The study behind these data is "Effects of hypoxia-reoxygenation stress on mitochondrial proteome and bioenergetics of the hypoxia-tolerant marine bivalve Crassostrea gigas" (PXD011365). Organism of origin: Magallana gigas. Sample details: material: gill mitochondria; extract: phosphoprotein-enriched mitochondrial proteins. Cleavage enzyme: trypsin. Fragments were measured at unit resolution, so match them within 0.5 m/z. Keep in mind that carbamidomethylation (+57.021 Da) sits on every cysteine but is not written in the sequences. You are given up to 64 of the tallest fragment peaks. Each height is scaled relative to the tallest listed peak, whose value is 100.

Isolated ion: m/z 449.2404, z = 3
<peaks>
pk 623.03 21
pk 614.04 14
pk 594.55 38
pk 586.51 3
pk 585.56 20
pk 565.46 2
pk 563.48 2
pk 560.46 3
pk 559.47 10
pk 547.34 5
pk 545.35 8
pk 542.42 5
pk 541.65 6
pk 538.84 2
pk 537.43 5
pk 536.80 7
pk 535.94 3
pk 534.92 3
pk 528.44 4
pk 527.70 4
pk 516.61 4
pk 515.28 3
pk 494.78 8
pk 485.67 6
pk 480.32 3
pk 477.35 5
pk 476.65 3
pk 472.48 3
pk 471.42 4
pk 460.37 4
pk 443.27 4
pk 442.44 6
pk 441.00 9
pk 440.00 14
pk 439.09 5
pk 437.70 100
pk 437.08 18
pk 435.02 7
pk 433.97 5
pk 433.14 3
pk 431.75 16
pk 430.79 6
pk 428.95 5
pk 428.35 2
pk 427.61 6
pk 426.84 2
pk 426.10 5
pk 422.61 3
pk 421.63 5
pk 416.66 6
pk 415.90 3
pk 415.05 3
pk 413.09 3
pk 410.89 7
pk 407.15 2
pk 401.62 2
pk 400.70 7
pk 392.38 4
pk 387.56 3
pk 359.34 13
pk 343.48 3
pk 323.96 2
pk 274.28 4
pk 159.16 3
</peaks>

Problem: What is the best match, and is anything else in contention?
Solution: TGDLKGAGTNANVK (prob. 99%)

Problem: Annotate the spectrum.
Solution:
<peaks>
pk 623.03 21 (y13^2)
pk 614.04 14 (y13-H2O^2)
pk 594.55 38 (y12^2)
pk 586.51 3 (?)
pk 585.56 20 (y12-H2O^2)
pk 565.46 2 (?)
pk 563.48 2 (?)
pk 560.46 3 (?)
pk 559.47 10 (?)
pk 547.34 5 (?)
pk 545.35 8 (y5)
pk 542.42 5 (?)
pk 541.65 6 (?)
pk 538.84 2 (?)
pk 537.43 5 (?)
pk 536.80 7 (?)
pk 535.94 3 (?)
pk 534.92 3 (?)
pk 528.44 4 (?)
pk 527.70 4 (?)
pk 516.61 4 (?)
pk 515.28 3 (b5)
pk 494.78 8 (?)
pk 485.67 6 (?)
pk 480.32 3 (?)
pk 477.35 5 (?)
pk 476.65 3 (?)
pk 472.48 3 (?)
pk 471.42 4 (?)
pk 460.37 4 (?)
pk 443.27 4 (?)
pk 442.44 6 (?)
pk 441.00 9 (?)
pk 440.00 14 (?)
pk 439.09 5 (?)
pk 437.70 100 (?)
pk 437.08 18 (?)
pk 435.02 7 (?)
pk 433.97 5 (?)
pk 433.14 3 (?)
pk 431.75 16 (?)
pk 430.79 6 (?)
pk 428.95 5 (?)
pk 428.35 2 (?)
pk 427.61 6 (?)
pk 426.84 2 (?)
pk 426.10 5 (?)
pk 422.61 3 (?)
pk 421.63 5 (?)
pk 416.66 6 (?)
pk 415.90 3 (?)
pk 415.05 3 (?)
pk 413.09 3 (?)
pk 410.89 7 (?)
pk 407.15 2 (?)
pk 401.62 2 (?)
pk 400.70 7 (?)
pk 392.38 4 (?)
pk 387.56 3 (?)
pk 359.34 13 (?)
pk 343.48 3 (?)
pk 323.96 2 (?)
pk 274.28 4 (?)
pk 159.16 3 (b2)
</peaks>

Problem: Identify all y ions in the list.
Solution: y5, y12 and y13.

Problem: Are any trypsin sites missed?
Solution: Missed sites: 1, after K5.